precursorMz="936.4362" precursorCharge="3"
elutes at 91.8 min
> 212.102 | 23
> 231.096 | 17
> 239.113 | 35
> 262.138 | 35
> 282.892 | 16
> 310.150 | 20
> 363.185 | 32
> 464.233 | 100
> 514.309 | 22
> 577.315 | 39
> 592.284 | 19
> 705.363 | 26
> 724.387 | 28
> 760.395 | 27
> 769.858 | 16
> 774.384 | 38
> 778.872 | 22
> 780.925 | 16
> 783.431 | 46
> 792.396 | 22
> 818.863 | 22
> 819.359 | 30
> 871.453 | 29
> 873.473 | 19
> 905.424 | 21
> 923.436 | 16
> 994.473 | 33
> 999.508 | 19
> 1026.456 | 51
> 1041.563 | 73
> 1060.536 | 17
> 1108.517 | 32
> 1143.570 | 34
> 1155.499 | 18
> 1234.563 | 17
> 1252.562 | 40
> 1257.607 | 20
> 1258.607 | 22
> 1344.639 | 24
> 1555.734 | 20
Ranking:
* HTAPGQLSMANSGPNSNGSQFFITTDK (almost certain)
Modified residues: none
Chemical formula: C119H183N35O42S
Calculated mass: 2806.2981 Da
Explained intensity: 57%
Bond coverage: 18 of 26
Source protein: Peptidyl-prolyl cis-trans isomerase E (PPIE, A0A671WE47)
Position in protein: 229-255
Species: Sparus aurata
Stretches of unproven order: H1-T2, P4-Q6, S12-G13, P14-N15, G18-S19, I23-T24, D26-K27
Annotated peaks: 212.10 is internal PN | 239.11 is b2 | 262.14 is y2 | 310.15 is b3 | 363.19 is y3 | 577.32 is y5 | 592.28 is b6 | 705.36 is b7 | 724.39 is y6 | 769.86 is y14-17^2+ | 774.38 is b8-18 | 792.40 is b8 | 871.45 is y7 | 905.42 is b9-18 | 923.44 is b9 | 994.47 is b10 | 999.51 is y8 | 1108.52 is b11 | 1143.57 is y10 | 1234.56 is b13-18 | 1252.56 is b13 | 1257.61 is y11 | 1258.61 is y11 isotope | 1344.64 is y12 | 1555.73 is y14

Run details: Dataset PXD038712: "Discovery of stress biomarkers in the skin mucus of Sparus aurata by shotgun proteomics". Material from Sparus aurata was analysed. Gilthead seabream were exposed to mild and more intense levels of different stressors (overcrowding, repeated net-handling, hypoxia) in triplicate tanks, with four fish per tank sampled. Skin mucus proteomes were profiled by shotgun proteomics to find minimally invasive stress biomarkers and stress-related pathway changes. Sample conditions: material: skin mucus; treatment: hypoxia. Cleavage enzyme: trypsin. These spectra were measured on Q Exactive.